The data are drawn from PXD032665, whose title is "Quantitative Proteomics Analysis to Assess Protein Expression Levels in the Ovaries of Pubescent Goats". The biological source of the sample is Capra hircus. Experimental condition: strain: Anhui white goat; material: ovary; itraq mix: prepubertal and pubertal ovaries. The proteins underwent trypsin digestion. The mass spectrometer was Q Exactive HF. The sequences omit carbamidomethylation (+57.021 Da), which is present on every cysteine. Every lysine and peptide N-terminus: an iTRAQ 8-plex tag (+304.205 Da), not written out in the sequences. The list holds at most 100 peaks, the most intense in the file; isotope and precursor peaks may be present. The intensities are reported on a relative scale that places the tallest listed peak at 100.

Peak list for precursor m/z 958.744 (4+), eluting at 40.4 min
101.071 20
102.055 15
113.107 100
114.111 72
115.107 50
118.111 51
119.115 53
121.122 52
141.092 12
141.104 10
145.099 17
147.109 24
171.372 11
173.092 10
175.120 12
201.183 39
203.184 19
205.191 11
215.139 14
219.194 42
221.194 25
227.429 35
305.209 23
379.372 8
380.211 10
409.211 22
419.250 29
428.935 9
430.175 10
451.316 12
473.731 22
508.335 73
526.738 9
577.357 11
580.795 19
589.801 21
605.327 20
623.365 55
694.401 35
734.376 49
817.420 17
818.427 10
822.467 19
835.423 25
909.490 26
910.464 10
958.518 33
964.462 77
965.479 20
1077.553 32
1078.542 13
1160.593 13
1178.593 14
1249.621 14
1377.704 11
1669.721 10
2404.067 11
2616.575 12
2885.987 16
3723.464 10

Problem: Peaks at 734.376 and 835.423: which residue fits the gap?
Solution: The gap amounts to 101.047; the matching residue is threonine (T) at residue mass 101.048.

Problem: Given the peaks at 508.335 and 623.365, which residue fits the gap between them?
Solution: Measured gap 115.030 versus residue mass 115.027: a match to asparagine (N) with deamidation.

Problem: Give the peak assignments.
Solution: 451.316 (y1 +K); 508.335 (y2 +G); 623.365 (y3 +N(+0.98)); 694.401 (y4 +A); 822.467 (y6 +GA); 909.490 (y7 +S); 419.250 (b1 +N); 605.327 (b2 +W); 734.376 (b3 +E); 835.423 (b4 +T); 964.462 (b5 +E); 1077.553 (b6 +I); 1178.593 (b7 +T); 1249.621 (b8 +A); 1377.704 (b9 +Q); 817.420 (b4-H2O); 1160.593 (b7-H2O); 173.092 (internal TA); 215.139 (internal IT); 101.071 (imm Q); 102.055 (imm E); 305.209 (cleaved tag); 113.107 (reporter ion); 114.111 (reporter ion); 115.107 (reporter ion); 118.111 (reporter ion); 119.115 (reporter ion); 121.122 (reporter ion); 818.427 (b4-H2O iso1)

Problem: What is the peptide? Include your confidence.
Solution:
1. NWETEITAQPDGGKVENCATLSGAAN(+0.98)GK (99%)

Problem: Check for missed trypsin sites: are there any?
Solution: It contains 1, located after K14.